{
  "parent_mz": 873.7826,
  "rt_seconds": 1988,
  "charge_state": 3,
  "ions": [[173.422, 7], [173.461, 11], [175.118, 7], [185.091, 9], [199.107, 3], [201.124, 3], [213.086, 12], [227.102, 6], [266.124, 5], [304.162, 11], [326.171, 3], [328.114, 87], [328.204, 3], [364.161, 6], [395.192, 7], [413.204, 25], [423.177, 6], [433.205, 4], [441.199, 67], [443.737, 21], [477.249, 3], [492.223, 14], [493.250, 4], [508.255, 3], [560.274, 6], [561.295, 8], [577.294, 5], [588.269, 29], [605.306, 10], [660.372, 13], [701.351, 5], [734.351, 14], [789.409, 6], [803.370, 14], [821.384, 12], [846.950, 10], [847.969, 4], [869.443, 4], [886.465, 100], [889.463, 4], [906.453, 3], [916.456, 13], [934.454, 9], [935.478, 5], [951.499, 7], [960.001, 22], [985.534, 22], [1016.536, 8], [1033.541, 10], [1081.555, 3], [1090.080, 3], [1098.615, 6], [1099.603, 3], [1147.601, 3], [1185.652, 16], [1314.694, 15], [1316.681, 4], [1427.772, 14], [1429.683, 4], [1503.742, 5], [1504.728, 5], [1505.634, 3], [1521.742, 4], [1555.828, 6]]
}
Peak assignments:
175.12 → y1 +R
304.16 → y2 +E
433.21 → y3 +E
561.30 → y4 +K
660.37 → y5 +V
789.41 → y6 +E
886.47 → y7 +P
443.74 → y7++
985.53 → y8 +V
1098.62 → y9 +I
1185.65 → y10 +S
1314.69 → y11 +E
1427.77 → y12 +L
1555.83 → y13 +Q
846.95 → y14++ +H
960.00 → y16++ +PE
1016.54 → y17++ +I
1090.08 → y18++ +F
213.09 → b2 +(+26.02)-AD
328.11 → b3 +D
441.20 → b4 +L
588.27 → b5 +F
701.35 → b6 +I
1521.74 → b13
869.44 → y7-NH3
951.50 → y16-NH3++
1081.56 → y18-NH3++
185.09 → a2
413.20 → a4
560.27 → a5
199.11 → internal-PE-CO
201.12 → internal-SI
227.10 → internal-PE
266.12 → internal-HQ
326.17 → internal-VPE
364.16 → internal-PEH
477.25 → internal-IPEH
492.22 → internal-PEHQ
508.26 → internal-EHQL
605.31 → internal-PEHQL
734.35 → internal-PEHQLE
Peptide call: (+26.02)-ADDLFIPEHQLESIVPEVKEER [tentative]; else (+26.02)-ADDLFLPEHQLESIVPEVKEER [tentative]
These differ only by I and L, which have the same mass.
Precursor neutral mass: 2618.326 Da

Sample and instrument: Species: Fusobacterium nucleatum subsp. nucleatum ATCC 23726. Digestion enzyme: trypsin. Acquisition: HCD on Orbitrap Fusion.